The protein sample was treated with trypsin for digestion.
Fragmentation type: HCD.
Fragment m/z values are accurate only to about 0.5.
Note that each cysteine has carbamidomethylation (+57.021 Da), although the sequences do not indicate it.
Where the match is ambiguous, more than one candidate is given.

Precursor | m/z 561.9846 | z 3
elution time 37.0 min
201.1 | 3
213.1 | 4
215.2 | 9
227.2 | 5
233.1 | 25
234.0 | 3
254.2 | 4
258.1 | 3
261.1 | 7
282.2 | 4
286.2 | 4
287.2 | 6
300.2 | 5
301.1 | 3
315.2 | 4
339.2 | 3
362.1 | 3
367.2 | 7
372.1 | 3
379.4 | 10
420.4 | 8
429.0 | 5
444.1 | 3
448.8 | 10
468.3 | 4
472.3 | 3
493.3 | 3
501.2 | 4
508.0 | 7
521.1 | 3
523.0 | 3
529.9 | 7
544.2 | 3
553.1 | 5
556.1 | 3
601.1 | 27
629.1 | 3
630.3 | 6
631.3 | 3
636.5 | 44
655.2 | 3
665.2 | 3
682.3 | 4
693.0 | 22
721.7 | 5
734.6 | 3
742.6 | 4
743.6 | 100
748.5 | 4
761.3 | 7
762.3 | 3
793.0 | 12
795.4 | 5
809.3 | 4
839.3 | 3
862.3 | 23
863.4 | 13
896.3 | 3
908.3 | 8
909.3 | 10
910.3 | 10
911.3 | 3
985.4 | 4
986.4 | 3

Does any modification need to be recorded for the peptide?
The answer is no.

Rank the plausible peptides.
VVTLAGEAADRELIAR
Reliability: almost certain, 99%
Other contenders: none close

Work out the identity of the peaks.
282.2 b3-H2O | 300.2 b3 | 379.4 y6++ | 508.0 y9++ | 601.1 y11++ | 636.5 y12++ | 693.0 y13++ | 743.6 y14++ | 793.0 y15++ | 909.3 b10-H2O

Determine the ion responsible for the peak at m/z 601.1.
That peak, m/z 601.1, is y11++: the last 11 residues (GEAADRELIAR), charge 2+.

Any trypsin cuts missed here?
Count: 1. Location: after R11.

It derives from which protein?
Plipastatin synthase subunit D (ppsD, P94459), residues 2792 to 2807.

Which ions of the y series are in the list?
y6, y9, y11, y12, y13, y14 and y15.